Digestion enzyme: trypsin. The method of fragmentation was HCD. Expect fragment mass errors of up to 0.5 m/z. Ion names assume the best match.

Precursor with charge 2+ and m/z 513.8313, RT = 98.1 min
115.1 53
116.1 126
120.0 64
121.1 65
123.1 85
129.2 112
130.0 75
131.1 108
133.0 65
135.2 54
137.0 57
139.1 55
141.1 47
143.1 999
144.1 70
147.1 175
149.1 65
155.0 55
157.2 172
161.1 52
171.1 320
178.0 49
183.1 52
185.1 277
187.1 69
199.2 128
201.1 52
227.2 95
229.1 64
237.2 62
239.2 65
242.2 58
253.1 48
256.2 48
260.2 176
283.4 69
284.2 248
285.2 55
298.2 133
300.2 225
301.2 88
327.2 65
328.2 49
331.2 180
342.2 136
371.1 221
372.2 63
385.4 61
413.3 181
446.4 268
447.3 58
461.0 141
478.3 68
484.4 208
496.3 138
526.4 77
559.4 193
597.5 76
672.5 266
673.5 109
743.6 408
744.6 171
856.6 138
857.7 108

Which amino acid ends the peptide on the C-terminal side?
Lysine (K)

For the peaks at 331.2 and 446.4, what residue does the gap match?
For a gap of 115.2, the match is aspartate (D), with residue mass 115.0.

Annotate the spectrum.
{"y1 +K": 147.1, "y2 +L": 260.2, "y3 +A": 331.2, "y4 +D": 446.4, "y5 +I": 559.4, "y6 +L": 672.5, "y7 +A": 743.6, "y8 +L": 856.6, "b2 +GI": 171.1, "b3 +L": 284.2, "y1-H2O": 129.2, "y2-H2O": 242.2, "a2": 143.1, "a3": 256.2, "a4": 327.2, "y4 isotope": 447.3, "y6 isotope": 673.5, "y7 isotope": 744.6}

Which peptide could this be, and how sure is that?
GILALIDALK
Confidence: near certain